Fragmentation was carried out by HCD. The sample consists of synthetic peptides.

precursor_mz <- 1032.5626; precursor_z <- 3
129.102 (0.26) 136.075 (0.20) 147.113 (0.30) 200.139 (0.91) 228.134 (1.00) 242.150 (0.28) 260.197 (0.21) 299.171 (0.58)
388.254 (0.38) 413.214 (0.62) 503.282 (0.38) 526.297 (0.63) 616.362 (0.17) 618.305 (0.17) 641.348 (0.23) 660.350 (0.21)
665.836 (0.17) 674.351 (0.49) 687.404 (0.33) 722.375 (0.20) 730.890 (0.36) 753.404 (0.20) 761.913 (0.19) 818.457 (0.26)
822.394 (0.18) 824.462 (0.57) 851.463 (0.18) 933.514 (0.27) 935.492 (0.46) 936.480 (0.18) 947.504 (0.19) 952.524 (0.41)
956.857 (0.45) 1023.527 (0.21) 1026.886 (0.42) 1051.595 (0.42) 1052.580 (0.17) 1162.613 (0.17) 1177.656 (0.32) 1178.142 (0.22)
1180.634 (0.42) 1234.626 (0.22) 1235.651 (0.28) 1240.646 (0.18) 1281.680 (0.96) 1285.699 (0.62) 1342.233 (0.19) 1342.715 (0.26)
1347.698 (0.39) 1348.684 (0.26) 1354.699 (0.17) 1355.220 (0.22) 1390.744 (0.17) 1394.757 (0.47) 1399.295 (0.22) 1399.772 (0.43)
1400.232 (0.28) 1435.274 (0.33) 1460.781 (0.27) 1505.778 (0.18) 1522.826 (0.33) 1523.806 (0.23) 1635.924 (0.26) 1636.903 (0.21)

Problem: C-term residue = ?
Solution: Lysine (K).

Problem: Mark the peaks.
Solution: y1 +K at 147.113 | y2 +L at 260.197 | y3 +Q at 388.254 | y4 +D at 503.282 | y5 +I at 616.362 | y6 +A at 687.404 | y7 +H at 824.462 | y8 +Q at 952.524 | y9 +V at 1051.595 | y10 +E at 1180.634 | y11 +T at 1281.680 | y11^2 at 641.348 | y12 +I at 1394.757 | y13 +Q at 1522.826 | y13^2 at 761.913 | y14 +I at 1635.924 | y14^2 at 818.457 | y20^2 at 1177.656 | y22^2 +TD at 1285.699 | y23^2 +I at 1342.233 | y25^3 +AN at 956.857 | b2 +NL at 228.134 | b3 +A at 299.171 | b4 +N at 413.214 | b5 +I at 526.297 | b11 at 1234.626 | b12 +L at 1347.698 | b12^2 at 674.351 | b13 +I at 1460.781 | b13^2 at 730.890 | b15^2 +IQ at 851.463 | b22^2 at 1240.646 | b24^2 +ID at 1354.699 | y1-H2O at 129.102 | y8-NH3 at 935.492 | y10-H2O at 1162.613 | y13-NH3 at 1505.778 | y13-NH3^2 at 753.404 | y24-NH3^2 at 1390.744 | b12-NH3^2 at 665.836 | b13-NH3^2 at 722.375 | a2 at 200.139 | parent-NH3^3 at 1026.886 | internal IQ at 242.150 | imm(Y) at 136.075

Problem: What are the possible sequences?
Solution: NLANITDSKNYLIIQITEVQHAIDQLK - very high, 99%